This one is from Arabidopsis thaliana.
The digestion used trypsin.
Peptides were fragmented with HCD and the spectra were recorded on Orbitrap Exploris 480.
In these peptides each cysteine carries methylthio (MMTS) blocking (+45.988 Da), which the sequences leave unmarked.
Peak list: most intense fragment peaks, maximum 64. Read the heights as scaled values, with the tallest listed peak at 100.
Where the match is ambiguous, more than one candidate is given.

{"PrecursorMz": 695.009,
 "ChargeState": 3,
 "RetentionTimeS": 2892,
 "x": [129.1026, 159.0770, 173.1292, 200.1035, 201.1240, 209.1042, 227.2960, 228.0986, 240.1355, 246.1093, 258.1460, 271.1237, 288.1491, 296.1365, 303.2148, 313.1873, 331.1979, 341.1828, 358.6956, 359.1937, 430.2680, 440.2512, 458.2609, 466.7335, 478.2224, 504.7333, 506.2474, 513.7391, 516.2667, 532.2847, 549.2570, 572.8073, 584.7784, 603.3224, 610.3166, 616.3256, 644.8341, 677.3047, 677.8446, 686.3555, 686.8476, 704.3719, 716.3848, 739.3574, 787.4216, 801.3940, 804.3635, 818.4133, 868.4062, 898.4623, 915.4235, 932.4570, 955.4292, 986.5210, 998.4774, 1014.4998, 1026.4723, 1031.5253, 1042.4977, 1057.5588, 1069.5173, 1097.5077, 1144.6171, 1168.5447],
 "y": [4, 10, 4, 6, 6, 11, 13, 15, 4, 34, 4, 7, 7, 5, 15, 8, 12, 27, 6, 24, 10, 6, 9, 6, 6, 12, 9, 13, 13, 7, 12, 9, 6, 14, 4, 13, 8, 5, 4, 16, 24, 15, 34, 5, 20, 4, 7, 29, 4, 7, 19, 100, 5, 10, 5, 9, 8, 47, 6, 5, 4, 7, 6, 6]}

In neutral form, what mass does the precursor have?
A neutral mass of 2082.005 Da follows from (m/z − 1.00728) × 3.

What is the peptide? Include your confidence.
MRPPQEESAAAQAPLTEEK
Conf.: almost certain, 99%

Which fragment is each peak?
| m/z | ion |
|---|---|
| 506.2474 | y(4) |
| 716.3848 | y(6) |
| 358.6956 | y(6)^2 |
| 787.4216 | y(7) |
| 986.5210 | y(9) |
| 1057.5588 | y(10) |
| 801.3940 | y(15)^2 |
| 288.1491 | b(2) |
| 610.3166 | b(5) |
| 739.3574 | b(6) |
| 868.4062 | b(7) |
| 955.4292 | b(8) |
| 478.2224 | b(8)^2 |
| 1026.4723 | b(9) |
| 513.7391 | b(9)^2 |
| 1097.5077 | b(10) |
| 549.2570 | b(10)^2 |
| 1168.5447 | b(11) |
| 584.7784 | b(11)^2 |
| 129.1026 | y(1)-H2O |
| 258.1460 | y(2)-H2O |
| 898.4623 | y(8)-NH3 |
| 271.1237 | b(2)-NH3 |
| 504.7333 | b(9)-H2O^2 |
| 998.4774 | a(9) |
| 1069.5173 | a(10) |

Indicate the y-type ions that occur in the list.
y4, y6, y7, y9, y10 and y15.

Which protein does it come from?
Lysine--tRNA ligase, cytoplasmic (At3g11710, Q9ZPI1), residues 607 to 625 (shared; other genes: 1).

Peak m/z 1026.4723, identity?
At m/z 1026.4723: b(9), corresponding to the first 9 residues (MRPPQEESA), charge 1+.

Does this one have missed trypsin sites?
None were missed.